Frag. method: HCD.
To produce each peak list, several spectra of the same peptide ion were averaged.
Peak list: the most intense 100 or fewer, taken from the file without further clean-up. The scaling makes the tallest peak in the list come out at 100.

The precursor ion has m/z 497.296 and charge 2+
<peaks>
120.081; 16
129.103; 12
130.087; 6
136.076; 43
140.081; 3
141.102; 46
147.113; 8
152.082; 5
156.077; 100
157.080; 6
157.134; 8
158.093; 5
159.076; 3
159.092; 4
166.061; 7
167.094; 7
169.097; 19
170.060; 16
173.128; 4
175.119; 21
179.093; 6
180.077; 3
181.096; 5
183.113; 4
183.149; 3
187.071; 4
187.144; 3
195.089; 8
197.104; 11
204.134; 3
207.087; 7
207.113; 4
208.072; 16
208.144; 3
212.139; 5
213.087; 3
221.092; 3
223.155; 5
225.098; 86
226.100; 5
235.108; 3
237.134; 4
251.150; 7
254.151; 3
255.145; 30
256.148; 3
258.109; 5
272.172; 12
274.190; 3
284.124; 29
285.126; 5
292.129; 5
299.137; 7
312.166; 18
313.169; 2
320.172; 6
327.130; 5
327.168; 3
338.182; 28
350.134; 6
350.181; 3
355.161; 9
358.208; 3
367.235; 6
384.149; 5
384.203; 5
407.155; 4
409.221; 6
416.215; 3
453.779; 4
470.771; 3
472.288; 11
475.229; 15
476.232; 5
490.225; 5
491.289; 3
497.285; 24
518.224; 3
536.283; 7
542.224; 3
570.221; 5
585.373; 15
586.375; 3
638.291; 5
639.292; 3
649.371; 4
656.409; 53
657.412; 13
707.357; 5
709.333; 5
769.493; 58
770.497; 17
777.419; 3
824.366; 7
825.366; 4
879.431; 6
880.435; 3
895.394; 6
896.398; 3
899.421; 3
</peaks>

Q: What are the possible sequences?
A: SHLALSIPR
Assignment confidence: 99%

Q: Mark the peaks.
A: {"158.093": "y1-17", "175.119": "y1", "197.104": "a2", "207.087": "b2-18", "225.098": "b2", "226.100": "b2 M+1", "255.145": "y2-17", "256.148": "y2-17 M+1", "272.172": "y2", "320.172": "b3-18", "338.182": "b3", "409.221": "b4", "453.779": "y8^2+", "472.288": "y4", "585.373": "y5", "586.375": "y5 M+1", "656.409": "y6", "657.412": "y6 M+1", "769.493": "y7", "770.497": "y7 M+1"}